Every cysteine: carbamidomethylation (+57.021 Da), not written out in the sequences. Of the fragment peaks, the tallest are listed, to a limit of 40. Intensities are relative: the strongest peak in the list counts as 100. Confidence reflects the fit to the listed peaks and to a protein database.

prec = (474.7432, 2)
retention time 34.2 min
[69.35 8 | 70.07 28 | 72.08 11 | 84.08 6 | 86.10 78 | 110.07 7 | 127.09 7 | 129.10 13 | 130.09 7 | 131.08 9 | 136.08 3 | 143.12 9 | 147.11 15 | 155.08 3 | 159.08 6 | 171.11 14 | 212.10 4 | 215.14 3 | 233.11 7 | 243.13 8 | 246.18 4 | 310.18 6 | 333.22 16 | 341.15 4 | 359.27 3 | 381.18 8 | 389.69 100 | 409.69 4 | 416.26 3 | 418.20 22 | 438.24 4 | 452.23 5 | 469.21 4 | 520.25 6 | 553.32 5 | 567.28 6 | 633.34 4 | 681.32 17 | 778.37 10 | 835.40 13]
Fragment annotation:
m/z 147.11: y1+
m/z 310.18: y2+
m/z 438.24: y3+
m/z 567.28: y4+
m/z 681.32: y5+
m/z 778.37: y6+
m/z 389.69: y6++
m/z 835.40: y7+
m/z 418.20: y7++
m/z 171.11: b2+
m/z 129.10: y1-H2O+
m/z 130.09: y1-NH3+
m/z 381.18: y6-NH3++
m/z 409.69: y7-NH3++
m/z 143.12: a2+
m/z 127.09: internal GP-CO
m/z 155.08: internal GP
m/z 212.10: internal PN
m/z 341.15: internal PNE
m/z 469.21: internal PNEQ
m/z 70.07: imm P
m/z 84.08: imm K-NH3
m/z 86.10: imm L/I
m/z 136.08: imm Y
Ranking:
#1 LGPNEQYK, probability 99%
Mods: none; Formula: C42H65N11O14; Precursor error: +0.6 ppm; Matched intensity: 79%; Bonds covered: 7 of 7; Source protein: Cytochrome c oxidase subunit NDUFA4 (Ndufa4, Q62425); Residues: 57-64; Protein's organism: Mus musculus; Neutral mass: 947.472 Da

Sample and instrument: Source organism: Mus musculus. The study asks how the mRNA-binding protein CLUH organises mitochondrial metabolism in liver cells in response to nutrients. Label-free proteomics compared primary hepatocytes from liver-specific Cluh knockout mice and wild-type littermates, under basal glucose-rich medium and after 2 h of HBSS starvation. Recorded for this sample: material: primary hepatocytes; genotype: liver-specific Cluh knockout. Peptides were generated by digestion with trypsin. Instrument: Q Exactive (fragmentation by HCD).